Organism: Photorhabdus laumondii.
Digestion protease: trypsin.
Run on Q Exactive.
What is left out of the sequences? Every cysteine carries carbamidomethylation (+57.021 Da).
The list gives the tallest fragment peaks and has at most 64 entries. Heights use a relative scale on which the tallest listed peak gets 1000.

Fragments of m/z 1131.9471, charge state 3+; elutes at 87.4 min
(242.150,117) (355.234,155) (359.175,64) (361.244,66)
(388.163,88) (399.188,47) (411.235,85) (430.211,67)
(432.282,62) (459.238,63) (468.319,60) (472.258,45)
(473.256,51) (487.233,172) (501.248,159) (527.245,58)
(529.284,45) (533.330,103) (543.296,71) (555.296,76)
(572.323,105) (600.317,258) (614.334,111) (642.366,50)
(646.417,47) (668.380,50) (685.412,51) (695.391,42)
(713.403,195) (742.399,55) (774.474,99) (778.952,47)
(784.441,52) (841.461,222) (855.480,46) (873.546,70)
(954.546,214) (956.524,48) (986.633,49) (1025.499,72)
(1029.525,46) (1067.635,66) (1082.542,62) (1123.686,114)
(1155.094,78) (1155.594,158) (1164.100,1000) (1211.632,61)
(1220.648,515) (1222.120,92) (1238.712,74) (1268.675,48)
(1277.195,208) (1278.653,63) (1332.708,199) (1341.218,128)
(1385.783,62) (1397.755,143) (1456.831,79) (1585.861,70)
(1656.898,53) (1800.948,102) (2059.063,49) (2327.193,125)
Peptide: VAAGGMLLQILPTAEQGSAEAFDHLVQLTATIK (99%)
Mods: none; Monoisotopic mass: 3392.8014 Da; Share of listed intensity explained: 79%; Organism: Photorhabdus laumondii; Observed mass: 3392.819 Da; Order taken from the database: V1-A3, G4-M6, P12-A14, E15-Q16, G17-S18, T31-K33
Annotated peaks:
1164.10  y22^2
1220.65  y23^2
600.32  b7
841.46  b9
954.55  b10
1277.20  y24^2
1332.71  y25-NH3^2
713.40  b8
487.23  b6
1155.59  y22-NH3^2
355.23  LLQ internal
1397.76  y26^2
1341.22  y25^2
2327.19  y22
242.15  b3
1123.69  y10
572.32  a7
533.33  y5
1800.95  y17
774.47  y7
1456.83  y13
1155.09  y22-H2O^2
1238.71  y11
873.55  y8
1585.86  y14
1067.64  b11
361.24  y3
359.18  GGML internal
459.24  a6
1385.78  y12
432.28  y4
1211.63  y23-H2O^2
468.32  LLQI internal
527.25  PTAEQ internal
1656.90  y15
685.41  a8
986.63  y9
1268.68  y24-NH3^2
646.42  y6
399.19  PTAE internal
1029.53  y19^2
695.39  b8-H2O